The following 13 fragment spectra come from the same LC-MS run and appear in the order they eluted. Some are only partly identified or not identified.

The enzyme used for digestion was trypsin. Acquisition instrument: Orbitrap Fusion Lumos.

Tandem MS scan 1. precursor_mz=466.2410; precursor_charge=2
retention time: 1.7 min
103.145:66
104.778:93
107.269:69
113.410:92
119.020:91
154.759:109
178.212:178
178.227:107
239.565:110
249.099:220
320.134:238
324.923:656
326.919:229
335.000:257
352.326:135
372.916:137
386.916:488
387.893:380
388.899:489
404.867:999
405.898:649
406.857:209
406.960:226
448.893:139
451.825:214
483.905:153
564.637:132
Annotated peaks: none made
Peptide: no confident match

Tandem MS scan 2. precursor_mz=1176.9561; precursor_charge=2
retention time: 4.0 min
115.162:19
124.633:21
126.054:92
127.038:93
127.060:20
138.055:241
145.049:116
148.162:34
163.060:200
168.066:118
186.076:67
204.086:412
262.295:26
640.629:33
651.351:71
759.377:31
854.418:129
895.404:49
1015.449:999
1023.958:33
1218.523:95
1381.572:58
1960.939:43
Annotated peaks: none made
Peptide: no peptide assigned

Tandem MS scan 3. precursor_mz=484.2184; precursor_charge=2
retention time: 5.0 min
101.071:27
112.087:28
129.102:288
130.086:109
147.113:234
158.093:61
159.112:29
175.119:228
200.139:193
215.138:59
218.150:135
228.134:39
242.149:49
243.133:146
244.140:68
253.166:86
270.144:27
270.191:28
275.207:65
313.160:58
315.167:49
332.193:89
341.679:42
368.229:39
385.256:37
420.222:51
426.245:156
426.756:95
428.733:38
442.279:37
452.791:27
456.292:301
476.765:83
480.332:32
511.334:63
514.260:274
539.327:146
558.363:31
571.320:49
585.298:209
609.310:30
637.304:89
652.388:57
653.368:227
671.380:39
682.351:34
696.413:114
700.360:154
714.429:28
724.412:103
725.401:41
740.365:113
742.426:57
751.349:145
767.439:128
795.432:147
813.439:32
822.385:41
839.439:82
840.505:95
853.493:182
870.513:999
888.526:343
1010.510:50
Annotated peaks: none made
Peptide: unknown

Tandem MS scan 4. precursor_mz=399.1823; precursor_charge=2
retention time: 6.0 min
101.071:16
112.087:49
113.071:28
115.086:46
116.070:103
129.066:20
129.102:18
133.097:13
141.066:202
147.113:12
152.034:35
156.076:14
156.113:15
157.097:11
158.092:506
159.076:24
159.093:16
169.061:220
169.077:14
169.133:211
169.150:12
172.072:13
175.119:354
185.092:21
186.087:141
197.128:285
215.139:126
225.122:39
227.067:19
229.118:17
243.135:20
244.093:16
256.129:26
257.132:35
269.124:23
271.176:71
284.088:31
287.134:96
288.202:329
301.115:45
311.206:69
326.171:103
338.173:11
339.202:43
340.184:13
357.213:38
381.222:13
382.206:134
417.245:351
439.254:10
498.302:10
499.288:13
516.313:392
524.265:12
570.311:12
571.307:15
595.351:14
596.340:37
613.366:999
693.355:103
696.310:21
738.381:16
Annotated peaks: none made
Peptide: not identified

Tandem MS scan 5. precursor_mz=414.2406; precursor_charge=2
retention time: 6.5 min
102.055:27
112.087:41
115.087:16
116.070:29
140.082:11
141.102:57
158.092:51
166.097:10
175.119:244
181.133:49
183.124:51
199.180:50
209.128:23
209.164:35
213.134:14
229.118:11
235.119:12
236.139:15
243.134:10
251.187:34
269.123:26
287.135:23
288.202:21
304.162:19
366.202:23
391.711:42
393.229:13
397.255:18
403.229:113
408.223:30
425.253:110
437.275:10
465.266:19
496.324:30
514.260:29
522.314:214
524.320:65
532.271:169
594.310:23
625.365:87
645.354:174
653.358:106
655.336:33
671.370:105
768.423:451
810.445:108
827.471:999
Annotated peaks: none made
Peptide: unassigned

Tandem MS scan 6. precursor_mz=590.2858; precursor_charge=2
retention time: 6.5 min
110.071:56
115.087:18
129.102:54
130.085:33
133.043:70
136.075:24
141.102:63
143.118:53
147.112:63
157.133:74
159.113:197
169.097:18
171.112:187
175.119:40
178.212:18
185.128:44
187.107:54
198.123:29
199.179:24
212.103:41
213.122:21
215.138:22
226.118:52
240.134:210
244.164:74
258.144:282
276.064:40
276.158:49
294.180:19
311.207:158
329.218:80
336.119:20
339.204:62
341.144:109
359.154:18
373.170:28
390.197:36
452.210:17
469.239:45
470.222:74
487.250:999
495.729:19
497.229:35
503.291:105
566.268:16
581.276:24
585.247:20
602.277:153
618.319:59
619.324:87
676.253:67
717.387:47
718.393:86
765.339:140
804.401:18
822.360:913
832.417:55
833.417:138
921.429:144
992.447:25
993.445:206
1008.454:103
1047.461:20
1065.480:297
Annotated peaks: none made
Peptide: no peptide assigned

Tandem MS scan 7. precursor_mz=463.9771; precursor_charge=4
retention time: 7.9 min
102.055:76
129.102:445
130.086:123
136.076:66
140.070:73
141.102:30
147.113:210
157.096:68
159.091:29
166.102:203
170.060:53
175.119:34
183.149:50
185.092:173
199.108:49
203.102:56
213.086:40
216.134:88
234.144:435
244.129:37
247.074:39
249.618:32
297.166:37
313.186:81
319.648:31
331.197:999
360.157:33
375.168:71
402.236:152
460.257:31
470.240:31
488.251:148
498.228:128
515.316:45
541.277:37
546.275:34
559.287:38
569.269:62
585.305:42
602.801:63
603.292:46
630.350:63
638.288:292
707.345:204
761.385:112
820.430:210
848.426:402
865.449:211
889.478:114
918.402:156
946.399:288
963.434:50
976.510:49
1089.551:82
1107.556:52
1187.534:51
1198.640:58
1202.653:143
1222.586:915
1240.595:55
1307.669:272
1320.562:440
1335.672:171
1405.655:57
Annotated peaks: none made
Peptide: unknown

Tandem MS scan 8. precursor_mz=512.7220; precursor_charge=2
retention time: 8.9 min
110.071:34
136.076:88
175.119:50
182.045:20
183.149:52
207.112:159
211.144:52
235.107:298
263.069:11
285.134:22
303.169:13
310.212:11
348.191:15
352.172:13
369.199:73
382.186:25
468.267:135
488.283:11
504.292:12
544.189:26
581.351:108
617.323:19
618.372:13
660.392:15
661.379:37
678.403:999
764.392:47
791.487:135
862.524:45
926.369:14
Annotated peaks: none made
Peptide: none found

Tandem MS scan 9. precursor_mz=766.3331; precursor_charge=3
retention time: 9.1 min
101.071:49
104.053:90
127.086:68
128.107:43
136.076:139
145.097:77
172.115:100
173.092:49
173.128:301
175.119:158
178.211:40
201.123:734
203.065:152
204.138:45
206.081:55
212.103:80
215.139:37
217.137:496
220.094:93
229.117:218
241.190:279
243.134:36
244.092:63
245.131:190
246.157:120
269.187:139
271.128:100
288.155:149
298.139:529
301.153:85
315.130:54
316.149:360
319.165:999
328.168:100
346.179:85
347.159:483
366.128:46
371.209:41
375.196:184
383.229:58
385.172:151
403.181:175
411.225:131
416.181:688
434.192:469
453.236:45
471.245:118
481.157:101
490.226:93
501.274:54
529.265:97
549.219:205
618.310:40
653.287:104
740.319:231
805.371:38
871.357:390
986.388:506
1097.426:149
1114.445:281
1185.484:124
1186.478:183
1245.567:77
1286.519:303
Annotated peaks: none made
Peptide: no peptide assigned

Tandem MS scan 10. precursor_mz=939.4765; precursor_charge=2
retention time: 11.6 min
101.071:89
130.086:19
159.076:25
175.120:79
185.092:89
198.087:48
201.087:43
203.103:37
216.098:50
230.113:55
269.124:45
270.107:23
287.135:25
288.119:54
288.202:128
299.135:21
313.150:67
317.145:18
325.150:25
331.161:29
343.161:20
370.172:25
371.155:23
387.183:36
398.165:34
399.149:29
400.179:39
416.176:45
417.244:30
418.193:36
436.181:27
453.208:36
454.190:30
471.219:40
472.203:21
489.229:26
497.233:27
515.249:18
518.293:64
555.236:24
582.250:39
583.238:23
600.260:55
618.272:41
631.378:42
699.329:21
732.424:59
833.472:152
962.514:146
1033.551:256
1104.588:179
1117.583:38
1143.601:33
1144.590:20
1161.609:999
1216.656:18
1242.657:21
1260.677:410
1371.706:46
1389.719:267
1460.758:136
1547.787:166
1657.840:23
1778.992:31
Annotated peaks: none made
Peptide: unidentified

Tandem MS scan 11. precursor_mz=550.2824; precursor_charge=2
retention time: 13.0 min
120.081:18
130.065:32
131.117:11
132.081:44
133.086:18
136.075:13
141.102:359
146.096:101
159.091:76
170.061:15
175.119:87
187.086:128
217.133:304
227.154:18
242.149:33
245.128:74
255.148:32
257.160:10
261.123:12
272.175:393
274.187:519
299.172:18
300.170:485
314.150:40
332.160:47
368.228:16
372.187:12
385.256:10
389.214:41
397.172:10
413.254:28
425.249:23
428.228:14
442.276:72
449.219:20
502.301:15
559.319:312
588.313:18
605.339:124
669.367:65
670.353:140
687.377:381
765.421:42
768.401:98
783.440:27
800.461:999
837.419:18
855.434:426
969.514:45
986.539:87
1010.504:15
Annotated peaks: none made
Peptide: no confident match
Some peaks fit a peptide that may have been co-isolated: LWLQGIDVR [z=2] - 175.119: y1; 274.187: y2; 300.170: b2; 389.214: y3; 413.254: b3; 502.301: y4; 559.319: y5; 687.377: y6; 800.461: y7; 986.539: y8

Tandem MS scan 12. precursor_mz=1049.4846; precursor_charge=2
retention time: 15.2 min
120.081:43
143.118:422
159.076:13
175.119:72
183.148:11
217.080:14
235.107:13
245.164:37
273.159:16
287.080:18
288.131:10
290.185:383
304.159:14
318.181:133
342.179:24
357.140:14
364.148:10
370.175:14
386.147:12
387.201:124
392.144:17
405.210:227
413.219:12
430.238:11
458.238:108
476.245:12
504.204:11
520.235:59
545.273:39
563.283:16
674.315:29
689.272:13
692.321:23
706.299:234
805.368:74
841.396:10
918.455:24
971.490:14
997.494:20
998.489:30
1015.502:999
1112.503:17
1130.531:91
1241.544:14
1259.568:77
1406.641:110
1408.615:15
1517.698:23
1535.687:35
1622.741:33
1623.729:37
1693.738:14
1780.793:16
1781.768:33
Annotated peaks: none made
Peptide: no peptide assigned

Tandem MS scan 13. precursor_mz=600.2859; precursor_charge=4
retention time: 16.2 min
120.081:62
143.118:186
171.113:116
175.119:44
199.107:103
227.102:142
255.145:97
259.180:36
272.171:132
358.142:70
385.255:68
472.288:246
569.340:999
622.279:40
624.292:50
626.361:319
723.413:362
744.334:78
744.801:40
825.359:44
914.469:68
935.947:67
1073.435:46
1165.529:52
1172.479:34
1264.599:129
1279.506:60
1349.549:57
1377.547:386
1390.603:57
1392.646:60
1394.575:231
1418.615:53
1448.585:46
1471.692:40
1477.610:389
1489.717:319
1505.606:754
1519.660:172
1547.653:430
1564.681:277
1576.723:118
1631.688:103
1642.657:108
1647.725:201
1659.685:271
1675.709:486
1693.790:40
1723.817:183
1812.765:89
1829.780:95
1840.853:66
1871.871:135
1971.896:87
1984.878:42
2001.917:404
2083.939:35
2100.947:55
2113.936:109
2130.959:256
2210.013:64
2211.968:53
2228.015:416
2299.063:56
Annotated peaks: none made
Peptide: no confident match